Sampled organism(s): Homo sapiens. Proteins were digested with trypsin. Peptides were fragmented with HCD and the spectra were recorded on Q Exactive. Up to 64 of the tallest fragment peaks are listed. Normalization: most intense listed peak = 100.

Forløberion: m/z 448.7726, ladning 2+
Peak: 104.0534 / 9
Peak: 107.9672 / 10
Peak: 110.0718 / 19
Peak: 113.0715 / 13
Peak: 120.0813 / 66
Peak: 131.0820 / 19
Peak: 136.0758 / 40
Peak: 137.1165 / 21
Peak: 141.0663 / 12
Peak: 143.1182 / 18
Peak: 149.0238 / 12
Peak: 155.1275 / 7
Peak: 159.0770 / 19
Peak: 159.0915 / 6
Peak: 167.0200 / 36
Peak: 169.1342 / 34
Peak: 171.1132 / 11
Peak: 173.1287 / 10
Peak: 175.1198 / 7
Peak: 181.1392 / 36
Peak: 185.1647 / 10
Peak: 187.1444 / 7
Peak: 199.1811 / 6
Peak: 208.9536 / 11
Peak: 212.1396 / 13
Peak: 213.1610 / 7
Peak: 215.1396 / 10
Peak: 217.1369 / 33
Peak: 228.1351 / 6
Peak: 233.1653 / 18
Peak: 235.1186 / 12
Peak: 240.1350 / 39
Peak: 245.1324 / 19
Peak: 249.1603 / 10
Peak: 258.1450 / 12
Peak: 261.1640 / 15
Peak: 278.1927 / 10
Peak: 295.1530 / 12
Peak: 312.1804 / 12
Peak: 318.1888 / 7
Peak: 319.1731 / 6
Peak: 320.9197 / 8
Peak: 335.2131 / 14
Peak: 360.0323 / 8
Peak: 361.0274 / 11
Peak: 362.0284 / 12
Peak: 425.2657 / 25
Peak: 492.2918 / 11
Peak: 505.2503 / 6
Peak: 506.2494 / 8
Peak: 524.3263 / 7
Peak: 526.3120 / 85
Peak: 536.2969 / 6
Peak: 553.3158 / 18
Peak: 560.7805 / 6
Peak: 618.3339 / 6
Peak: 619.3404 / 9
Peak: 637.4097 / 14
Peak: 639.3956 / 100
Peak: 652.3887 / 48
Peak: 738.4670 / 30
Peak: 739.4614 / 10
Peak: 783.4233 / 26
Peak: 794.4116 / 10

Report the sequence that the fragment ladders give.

The precursor's neutral mass is 895.531 Da, given m/z 448.7726 and charge 2+.

y ions, from the C-terminus, starting at water plus a proton (19.018):
y1 181.1392: +162.1214 = R(+6.02)
y2 312.1804: +131.0412 = M
y3 425.2657: +113.0853 = L/I
y4 526.3120: +101.0463 = T
y5 639.3956: +113.0836 = L/I
y6 738.4670: +99.0714 = V
Mass difference, last y ion to MH+: 158.07 = tentatively A + S, or G + T, order unknown

Stepping through the b ions from the N-terminus, beginning from a proton (1.007):
b2 159.0770: +158.0697 = tentatively A + S, or G + T, order unknown
b3 258.1450: +99.0680 = V

So far the sequence reads [158.0697]VLTLMR[+6.0201], with masses in place of the unread parts. L stands for leucine or isoleucine, which have the same mass.

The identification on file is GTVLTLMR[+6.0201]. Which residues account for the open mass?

The gap of 158.0697 is GT, calculated 158.069.
Calculated mass 895.526 Da; observed 895.531 Da.

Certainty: confident
Explained peaks:
639.3956 → y5
526.3120 → y4
240.1350 → b3-H2O
181.1392 → y1
738.4670 → y6
425.2657 → y3
131.0820 → a2
159.0770 → b2
258.1450 → b3
312.1804 → y2
295.1530 → y2-NH3
141.0663 → b2-H2O
104.0534 → immonium M